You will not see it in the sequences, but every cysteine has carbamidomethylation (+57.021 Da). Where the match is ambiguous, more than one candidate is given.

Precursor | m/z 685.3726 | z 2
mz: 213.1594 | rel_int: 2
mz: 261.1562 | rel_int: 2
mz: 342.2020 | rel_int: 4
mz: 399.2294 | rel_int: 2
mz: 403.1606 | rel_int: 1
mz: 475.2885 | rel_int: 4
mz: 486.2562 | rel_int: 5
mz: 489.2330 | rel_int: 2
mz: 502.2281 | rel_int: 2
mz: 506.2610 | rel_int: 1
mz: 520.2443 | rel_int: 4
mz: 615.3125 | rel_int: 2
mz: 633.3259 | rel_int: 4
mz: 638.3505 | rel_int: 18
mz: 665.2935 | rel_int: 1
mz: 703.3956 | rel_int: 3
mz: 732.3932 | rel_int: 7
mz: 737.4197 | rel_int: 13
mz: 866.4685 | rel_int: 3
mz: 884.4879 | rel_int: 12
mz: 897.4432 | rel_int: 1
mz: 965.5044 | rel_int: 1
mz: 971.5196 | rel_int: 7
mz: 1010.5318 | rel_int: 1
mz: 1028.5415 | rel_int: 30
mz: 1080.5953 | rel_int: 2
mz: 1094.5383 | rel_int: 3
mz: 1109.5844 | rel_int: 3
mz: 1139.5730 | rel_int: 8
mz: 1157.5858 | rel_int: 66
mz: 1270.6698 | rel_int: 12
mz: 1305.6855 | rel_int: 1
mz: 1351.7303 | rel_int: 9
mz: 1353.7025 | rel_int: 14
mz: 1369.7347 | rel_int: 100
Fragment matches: precursor (1369.7347), y(10) (1157.5858), y(9) (1028.5415), y(5) (638.3505), y(6) (737.4197), y(7) (884.4879), y(11) (1270.6698), y(10)-H2O (1139.5730), y(8) (971.5196), b(7) (732.3932), b(5) (486.2562), y(4) (475.2885), b(6) (633.3259), b(3) (342.2020), b(9) (1109.5844), b(6)-H2O (615.3125), b(2) (213.1594), y(3) (261.1562), y(9)-H2O (1010.5318), y(9)-NH3 2+ (506.2610)
Ranking:
1. VIEGSFVYK[hydroxyisobutyryl]GGK [fairly confident]
Chemical formula: C64H100N14O19 | Theoretical neutral mass: 1368.7289 Da | Precursor mass error: +1.3 ppm | Explained intensity: 86% | Bond coverage: 9 of 11 | Source protein: Rab GDP dissociation inhibitor beta (Gdi2, Q61598) | Protein positions: 104-115 | Order not fixed by the main ion series: G10-K12

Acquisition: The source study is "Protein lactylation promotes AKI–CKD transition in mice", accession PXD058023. The sample derives from Mus musculus. The sample: material: kidney. Enzymatic digestion was performed using trypsin. Which instrument? timsTOF Pro. Charge deconvolution was applied to those fragments whose charge was readable.